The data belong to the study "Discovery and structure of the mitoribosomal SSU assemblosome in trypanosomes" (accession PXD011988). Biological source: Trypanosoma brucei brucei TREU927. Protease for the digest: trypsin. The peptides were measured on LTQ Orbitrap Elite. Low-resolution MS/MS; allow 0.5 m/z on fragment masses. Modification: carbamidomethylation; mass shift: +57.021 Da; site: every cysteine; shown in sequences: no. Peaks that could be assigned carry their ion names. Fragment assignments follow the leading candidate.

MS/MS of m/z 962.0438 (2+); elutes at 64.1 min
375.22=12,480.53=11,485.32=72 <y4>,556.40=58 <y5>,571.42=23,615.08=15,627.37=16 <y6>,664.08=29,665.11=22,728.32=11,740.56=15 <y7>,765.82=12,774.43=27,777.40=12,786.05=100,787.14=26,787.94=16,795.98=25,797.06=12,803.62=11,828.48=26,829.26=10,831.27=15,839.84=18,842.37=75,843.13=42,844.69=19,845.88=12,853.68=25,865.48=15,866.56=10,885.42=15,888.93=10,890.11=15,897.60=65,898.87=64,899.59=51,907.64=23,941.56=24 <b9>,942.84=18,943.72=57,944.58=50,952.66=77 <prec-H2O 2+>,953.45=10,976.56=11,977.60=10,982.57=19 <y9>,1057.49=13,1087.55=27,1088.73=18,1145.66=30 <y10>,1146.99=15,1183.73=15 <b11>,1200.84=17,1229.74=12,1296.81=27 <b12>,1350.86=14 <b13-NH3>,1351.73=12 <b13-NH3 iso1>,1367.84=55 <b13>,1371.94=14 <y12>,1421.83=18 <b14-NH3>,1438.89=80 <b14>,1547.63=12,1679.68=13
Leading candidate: NAPVAVLLYNQLAAPNVR
Confidence in the match: 90%
Modified residues: none | Error: -0.4 ppm | Protein: Uncharacterized protein (25N14.160, Q586K1) | Taxon: Trypanosoma brucei | Observed mass: 1922.073 Da